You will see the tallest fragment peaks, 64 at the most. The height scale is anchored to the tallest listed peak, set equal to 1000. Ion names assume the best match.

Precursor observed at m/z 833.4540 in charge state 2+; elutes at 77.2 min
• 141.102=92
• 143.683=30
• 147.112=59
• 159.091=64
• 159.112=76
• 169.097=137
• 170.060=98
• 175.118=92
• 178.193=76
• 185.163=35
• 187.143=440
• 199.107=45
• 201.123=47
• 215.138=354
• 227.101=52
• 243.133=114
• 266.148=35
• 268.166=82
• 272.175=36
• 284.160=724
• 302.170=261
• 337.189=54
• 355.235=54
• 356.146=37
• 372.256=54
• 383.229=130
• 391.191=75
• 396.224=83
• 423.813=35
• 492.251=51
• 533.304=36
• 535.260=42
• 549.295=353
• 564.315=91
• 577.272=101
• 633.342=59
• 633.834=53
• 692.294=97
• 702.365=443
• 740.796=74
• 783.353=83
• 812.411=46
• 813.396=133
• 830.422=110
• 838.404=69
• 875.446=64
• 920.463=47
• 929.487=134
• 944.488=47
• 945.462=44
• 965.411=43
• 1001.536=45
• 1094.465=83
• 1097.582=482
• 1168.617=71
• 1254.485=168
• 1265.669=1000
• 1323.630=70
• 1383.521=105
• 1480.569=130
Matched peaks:
141.102,internal PA-CO
147.112,y1
169.097,internal PA
187.143,a2
199.107,internal PE-CO
201.123,internal LS
215.138,b2
227.101,internal PE
266.148,internal PAP
268.166,internal VPA
284.160,b3-H2O
302.170,b3
337.189,internal PAPA
356.146,internal PEE
383.229,b4-H2O
396.224,internal PAVQ
492.251,y9-NH3++
549.295,y10++
564.315,internal PAPAVQ
633.342,y12++
702.365,y6
812.411,y7-H2O
813.396,y7-NH3
830.422,y7
929.487,y8
1097.582,y10
1168.617,y11
1265.669,y12
Candidate sequences:
1. TLSVPAPAVQPEESLK 99%
Molecular formula: C74H124N18O25; Calculated monoisotopic mass: 1664.8985 Da; Mass error: -3.0 ppm; Share of listed intensity explained: 71%; Cleavages seen: 9 of 15; Protein: MICOS complex subunit MIC60 (IMMT, Q16891); Residues: 155-170; Taxon: Homo sapiens; Observed mass: 1664.893 Da; Peptide ends: one end was not made by the enzyme

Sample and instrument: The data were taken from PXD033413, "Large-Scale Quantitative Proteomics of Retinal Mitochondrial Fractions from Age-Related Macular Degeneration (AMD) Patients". Taxon: Homo sapiens. Conditions of this sample: material: retinal pigment epithelium, organelle-enriched fraction; clinical group: no AMD (Minnesota Grading System stage 1). The enzyme used for digestion was trypsin. The instrument was Orbitrap Fusion Lumos.